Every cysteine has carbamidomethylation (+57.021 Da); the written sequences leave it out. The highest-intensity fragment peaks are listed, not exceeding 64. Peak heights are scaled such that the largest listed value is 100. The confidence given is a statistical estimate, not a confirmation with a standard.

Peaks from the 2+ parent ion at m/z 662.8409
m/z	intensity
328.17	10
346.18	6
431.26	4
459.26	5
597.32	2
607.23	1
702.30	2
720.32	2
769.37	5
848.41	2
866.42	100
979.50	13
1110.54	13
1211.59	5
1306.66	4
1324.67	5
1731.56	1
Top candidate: ITMLPGDYSSIK
Confidence: 0.99
Other possibilities: nothing close
Mods: none; Formula: C59H97N13O19S; Calculated monoisotopic mass: 1323.6744 Da; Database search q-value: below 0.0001
Peaks accounted for:
* 597.32 = y5
* 769.37 = y7
* 866.42 = y8
* 979.50 = y9
* 1110.54 = y10
* 1211.59 = y11
* 346.18 = b3
* 459.26 = b4
* 848.41 = y8-H2O
* 328.17 = b3-H2O
* 431.26 = a4
* 1324.67 = parent
* 607.23 = PGDYSS internal

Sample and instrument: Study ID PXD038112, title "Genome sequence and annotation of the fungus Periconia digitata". Species: Periconia digitata. Recorded for this sample: strain: Y3 (CNCM I-4278); material: mycelium. The sample was digested using trypsin. These spectra were measured on timsTOF Pro.